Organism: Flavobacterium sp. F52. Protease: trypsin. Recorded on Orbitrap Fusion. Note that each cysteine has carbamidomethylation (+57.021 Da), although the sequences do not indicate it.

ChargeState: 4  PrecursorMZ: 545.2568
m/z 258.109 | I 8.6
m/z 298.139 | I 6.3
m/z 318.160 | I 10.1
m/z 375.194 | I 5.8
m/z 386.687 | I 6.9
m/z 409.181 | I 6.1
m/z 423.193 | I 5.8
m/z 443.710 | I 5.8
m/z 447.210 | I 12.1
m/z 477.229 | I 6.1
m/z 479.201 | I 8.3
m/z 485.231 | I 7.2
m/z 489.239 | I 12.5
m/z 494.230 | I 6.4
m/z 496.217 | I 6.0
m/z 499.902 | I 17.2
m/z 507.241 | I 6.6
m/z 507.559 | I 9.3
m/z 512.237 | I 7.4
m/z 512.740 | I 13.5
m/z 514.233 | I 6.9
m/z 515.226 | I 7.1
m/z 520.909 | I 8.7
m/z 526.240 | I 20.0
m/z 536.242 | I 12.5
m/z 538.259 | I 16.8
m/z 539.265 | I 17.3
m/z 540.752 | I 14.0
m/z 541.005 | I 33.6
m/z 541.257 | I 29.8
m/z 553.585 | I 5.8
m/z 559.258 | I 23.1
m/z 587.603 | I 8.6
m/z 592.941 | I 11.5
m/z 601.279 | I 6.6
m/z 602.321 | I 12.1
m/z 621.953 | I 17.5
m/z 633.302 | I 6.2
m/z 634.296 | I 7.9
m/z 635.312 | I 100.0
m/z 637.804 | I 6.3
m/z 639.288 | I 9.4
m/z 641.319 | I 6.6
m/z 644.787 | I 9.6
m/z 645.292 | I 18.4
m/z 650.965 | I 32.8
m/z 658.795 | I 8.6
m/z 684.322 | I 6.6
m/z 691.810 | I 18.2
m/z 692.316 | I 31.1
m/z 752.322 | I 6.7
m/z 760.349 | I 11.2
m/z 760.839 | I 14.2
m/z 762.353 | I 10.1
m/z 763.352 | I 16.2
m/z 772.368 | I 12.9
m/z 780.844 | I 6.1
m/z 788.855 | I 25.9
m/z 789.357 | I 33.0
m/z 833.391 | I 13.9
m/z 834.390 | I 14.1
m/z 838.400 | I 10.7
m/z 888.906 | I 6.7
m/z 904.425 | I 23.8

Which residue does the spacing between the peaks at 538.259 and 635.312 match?
Observed 97.053, residue mass 97.053, matched to proline (P).

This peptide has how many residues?
The peptide has 19 residues.

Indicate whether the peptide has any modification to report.
No reportable modification.

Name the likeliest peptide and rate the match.
QVSSTVGHDLMHNHPYAER
Chance of being right: 0.99
Next best: nothing close

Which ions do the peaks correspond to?
298.139	b3-NH3
318.160	y5++
375.194	y3
386.687	y6++
409.181	int VGHD
423.193	int GHDL
443.710	y7++
447.210	b9-H2O++
485.231	b5-H2O
512.237	y8++
526.240	y13+++
538.259	y4
540.752	parent-H2O++++
541.005	parent-NH3++++
541.257	parent-NH3++++ isotope
559.258	y14+++
592.941	y15+++
602.321	b6
621.953	y16+++
634.296	y10++
635.312	y5
637.804	b12-H2O++
641.319	b7-H2O
650.965	y17+++
691.810	y11++
760.349	y12++
763.352	b14-H2O++
772.368	y6
788.855	y13++
789.357	y13++ isotope
838.400	y14++
888.906	y15++

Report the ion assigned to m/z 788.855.
The identity of the m/z 788.855 peak is y13++: the last 13 residues (GHDLMHNHPYAER), charge 2+.